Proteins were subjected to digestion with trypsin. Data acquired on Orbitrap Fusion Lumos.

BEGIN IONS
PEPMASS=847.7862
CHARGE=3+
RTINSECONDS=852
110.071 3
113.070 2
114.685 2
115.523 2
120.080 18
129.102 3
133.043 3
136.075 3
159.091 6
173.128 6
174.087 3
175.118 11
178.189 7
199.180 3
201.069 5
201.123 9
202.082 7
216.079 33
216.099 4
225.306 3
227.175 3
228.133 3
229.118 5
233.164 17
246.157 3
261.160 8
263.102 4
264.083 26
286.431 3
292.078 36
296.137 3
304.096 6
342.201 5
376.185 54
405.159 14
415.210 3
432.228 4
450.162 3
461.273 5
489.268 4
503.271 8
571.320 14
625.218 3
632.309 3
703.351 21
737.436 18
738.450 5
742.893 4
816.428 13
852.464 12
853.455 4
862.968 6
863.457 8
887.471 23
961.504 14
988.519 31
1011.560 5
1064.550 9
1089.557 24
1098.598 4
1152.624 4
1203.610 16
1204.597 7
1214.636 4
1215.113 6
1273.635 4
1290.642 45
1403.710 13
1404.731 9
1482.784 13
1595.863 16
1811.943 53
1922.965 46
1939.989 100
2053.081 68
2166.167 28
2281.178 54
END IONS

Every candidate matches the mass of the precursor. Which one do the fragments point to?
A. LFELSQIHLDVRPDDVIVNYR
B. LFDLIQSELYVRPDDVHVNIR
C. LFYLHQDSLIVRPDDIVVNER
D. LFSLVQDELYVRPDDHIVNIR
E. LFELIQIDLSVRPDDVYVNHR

Selected: B, LFDLIQSELYVRPDDVHVNIR.

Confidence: 99%
Fragment assignments:
imm. H 110.071
imm. F 120.080
imm. Y 136.075
y(1) 175.118
int. LI-CO 199.180
int. DL-CO 201.123
int. QS 216.099
int. LI 227.175
int. NI 228.133
int. DL 229.118
a(2) 233.164
b(2) 261.160
int. FD 263.102
int. DLI 342.201
b(3) 376.185
a(4) 461.273
b(4) 489.268
y(6) 737.436
y(7) 852.464
y(14)²⁺ 862.968
y(16)-H2O²⁺ 961.504
y(9) 1064.550
y(10)-NH3 1203.610
y(20)²⁺ 1214.636
y(12) 1482.784
y(13) 1595.863
y(15) 1811.943
y(16)-NH3 1922.965
y(16) 1939.989
y(17) 2053.081
y(18) 2166.167
y(19) 2281.178